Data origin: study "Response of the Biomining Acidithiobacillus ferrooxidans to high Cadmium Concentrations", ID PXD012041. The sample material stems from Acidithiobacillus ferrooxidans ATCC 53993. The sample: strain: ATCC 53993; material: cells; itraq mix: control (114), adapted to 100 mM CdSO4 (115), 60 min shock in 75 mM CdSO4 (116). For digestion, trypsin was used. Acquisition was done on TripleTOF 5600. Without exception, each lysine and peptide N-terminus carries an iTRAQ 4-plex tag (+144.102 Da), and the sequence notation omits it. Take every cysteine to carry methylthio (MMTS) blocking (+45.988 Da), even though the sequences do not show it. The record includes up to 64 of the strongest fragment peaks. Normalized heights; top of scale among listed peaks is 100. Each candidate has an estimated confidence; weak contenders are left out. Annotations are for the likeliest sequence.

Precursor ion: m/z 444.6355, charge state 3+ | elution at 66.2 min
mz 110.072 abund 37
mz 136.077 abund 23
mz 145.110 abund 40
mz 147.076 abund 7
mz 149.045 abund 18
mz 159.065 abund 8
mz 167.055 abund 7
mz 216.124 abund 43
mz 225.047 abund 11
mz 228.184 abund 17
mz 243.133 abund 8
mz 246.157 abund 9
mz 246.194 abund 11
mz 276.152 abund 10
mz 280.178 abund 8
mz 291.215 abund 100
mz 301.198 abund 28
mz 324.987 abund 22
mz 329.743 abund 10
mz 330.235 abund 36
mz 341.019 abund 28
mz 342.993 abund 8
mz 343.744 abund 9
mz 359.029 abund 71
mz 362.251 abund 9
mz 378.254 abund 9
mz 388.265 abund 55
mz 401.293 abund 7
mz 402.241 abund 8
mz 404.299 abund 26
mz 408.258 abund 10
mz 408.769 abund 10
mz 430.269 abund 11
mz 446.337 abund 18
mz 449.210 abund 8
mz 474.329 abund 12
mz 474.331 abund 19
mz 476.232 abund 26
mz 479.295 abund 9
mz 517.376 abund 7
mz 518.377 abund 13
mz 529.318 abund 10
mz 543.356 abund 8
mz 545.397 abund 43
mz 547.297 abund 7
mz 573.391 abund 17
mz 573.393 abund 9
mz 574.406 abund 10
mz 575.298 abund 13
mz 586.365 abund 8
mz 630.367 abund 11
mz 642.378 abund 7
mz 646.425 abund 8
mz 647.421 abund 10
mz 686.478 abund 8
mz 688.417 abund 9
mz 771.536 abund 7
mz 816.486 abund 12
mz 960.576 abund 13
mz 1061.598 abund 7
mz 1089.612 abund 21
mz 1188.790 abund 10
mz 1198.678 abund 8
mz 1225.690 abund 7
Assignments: 291.215 is y1 | 404.299 is y2 | 517.376 is y3 | 646.425 is y4 | 474.329 is b2 | 573.393 is b3 | 686.478 is b4 | 343.744 is b4++ | 408.258 is b5++ | 446.337 is a2 | 545.397 is a3 | 145.110 is intact tag
Assignment: GKVIEIIK
ID confidence: very strong
Modified residues: only the fixed ones | Calculated monoisotopic mass: 1330.8913 Da | Mass error: -5.0 ppm | Matched intensity: 27% | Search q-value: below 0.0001 | Precursor neutral mass: 1330.885 Da | Order taken from the database: G1-K2